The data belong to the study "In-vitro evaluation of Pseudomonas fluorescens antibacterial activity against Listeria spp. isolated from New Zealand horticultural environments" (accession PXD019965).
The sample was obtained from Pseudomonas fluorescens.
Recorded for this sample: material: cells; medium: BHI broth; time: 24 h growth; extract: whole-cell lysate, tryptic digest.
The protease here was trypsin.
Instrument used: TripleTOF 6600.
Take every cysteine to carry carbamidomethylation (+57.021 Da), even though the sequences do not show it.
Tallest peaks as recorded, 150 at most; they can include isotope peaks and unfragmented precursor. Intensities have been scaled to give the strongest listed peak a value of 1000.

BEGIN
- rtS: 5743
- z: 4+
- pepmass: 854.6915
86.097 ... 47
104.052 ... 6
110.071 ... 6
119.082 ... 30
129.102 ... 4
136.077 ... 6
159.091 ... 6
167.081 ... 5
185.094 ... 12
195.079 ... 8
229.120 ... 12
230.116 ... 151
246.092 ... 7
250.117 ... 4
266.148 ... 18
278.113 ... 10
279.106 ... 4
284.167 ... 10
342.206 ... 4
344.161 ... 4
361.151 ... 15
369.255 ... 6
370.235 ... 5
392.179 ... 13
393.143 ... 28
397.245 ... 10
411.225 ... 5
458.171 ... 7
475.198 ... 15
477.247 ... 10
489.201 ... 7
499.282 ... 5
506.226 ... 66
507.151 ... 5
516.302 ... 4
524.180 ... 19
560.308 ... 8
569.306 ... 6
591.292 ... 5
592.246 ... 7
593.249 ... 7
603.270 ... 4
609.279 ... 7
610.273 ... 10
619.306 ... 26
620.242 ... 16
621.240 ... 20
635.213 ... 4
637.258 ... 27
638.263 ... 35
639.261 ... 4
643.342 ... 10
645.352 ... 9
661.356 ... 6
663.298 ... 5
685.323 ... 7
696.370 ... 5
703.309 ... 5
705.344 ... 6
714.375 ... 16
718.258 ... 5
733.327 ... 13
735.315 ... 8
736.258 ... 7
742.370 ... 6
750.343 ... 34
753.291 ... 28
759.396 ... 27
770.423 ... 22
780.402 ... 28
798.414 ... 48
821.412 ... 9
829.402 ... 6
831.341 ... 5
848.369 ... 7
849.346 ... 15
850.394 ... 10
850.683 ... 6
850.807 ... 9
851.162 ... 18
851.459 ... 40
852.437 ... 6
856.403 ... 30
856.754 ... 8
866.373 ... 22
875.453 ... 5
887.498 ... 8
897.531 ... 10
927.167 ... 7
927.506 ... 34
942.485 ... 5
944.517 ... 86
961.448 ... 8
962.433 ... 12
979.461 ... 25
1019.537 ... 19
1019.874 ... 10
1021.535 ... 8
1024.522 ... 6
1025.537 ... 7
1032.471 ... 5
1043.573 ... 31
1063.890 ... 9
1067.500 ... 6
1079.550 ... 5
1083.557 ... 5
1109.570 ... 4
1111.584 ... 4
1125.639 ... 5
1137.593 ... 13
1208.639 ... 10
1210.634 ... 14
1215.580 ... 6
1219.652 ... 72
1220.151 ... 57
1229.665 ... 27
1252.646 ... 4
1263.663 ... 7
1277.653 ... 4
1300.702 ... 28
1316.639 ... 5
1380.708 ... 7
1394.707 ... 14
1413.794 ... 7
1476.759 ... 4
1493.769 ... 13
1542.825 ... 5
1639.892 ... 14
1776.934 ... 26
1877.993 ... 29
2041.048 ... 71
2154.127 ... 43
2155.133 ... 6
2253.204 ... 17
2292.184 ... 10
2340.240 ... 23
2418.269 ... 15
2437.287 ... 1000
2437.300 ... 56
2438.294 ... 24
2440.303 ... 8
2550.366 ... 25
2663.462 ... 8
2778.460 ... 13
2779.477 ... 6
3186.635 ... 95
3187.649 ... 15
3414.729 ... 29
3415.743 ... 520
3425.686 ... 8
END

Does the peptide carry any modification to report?
None to report.

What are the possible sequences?
1) TQMNYDLIPSVIYTHPEIAWVGKNEQQLK (0.99)

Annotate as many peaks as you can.
86.097: imm(L/I), 104.052: imm(M), 110.071: imm(H), 129.102: y1-H2O, 136.077: imm(Y), 159.091: imm(W), 167.081: int(PS-H2O), 185.094: int(PS), 229.120: int(DL), 230.116: b2, 246.092: int(MN), 250.117: int(NY-CO), 278.113: int(NY), 361.151: b3, 393.143: int(NYD), 397.245: int(IPSV), 411.225: int(PEIA), 458.171: b4-NH3, 475.198: b4, 477.247: int(HPEI), 499.282: y4-NH3, 506.226: int(NYDL), 524.180: int(MNYD), 560.308: int(PSVIY), 620.242: b5-H2O, 621.240: b5-NH3, 638.263: b5, 639.261: b5 M+1, 645.352: y5, 661.356: int(PSVIYT), 696.370: int(PEIAWV), 736.258: b6-NH3, 742.370: y6-NH3, 753.291: b6, 759.396: y6, 848.369: b7-H2O, 849.346: b7-NH3, 850.807: y22^3, 866.373: b7, 887.498: y7, 944.517: y8, 961.448: b8-H2O, 962.433: b8-NH3, 979.461: b8, 1043.573: y9, 1210.634: y21-NH3^2, 1229.665: y10, 1300.702: y11, 1413.794: y12, 1542.825: y13, 1639.892: y14, 1776.934: y15, 1877.993: y16, 2041.048: y17, 2154.127: y18, 2155.133: y18 M+1, 2253.204: y19, 2340.240: y20, 2437.287: y21, 2438.294: y21 M+1, 2550.366: y22, 2663.462: y23, 2778.460: y24, 2779.477: y24 M+1, 3186.635: y27, 3187.649: y27 M+1, 3415.743: precursor

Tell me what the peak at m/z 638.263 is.
The ion at m/z 638.263 is b5, corresponding to the first 5 residues (TQMNY), charge 1+.